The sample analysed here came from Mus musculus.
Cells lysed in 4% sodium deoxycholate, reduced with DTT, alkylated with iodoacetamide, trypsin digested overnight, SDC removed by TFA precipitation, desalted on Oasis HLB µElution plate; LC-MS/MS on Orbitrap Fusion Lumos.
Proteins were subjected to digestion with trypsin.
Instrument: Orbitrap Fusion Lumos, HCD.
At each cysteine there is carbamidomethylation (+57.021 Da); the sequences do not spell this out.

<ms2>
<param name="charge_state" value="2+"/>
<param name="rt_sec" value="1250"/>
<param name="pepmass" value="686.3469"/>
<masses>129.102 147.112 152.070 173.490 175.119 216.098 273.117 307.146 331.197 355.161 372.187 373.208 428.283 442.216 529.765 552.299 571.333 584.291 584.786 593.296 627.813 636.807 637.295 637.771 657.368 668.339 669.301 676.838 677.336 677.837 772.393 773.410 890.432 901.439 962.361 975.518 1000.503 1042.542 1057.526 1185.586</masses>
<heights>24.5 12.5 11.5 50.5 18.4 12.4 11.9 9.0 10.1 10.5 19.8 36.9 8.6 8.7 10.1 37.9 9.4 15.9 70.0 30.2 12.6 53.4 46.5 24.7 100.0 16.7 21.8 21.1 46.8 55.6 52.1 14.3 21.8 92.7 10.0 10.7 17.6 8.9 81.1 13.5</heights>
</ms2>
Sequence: VSQGVEDGPEAKR
Est. probability: 0.99
Could also be: none close
Mods: none
Calculated monoisotopic mass: 1370.6790 Da
Bond coverage: 8 of 12
Protein match: SUMO-activating enzyme subunit 1 (Sae1, Q9R1T2)
Position in protein: 188-200
Taxon: Mus musculus
Order not shown by the fragments: G8-K12
Ion assignments: 175.119 = y1, 657.368 = y6, 772.393 = y7, 901.439 = y8, 1000.503 = y9, 1057.526 = y10, 1185.586 = y11, 593.296 = y11++, 636.807 = y12++, 372.187 = b4, 442.216 = y8-H2O++, 584.291 = y11-H2O++, 584.786 = y11-NH3++, 355.161 = b4-NH3, 677.336 = precursor-H2O++, 677.837 = precursor-NH3++, 216.098 = internal-SQ, 273.117 = internal-SQG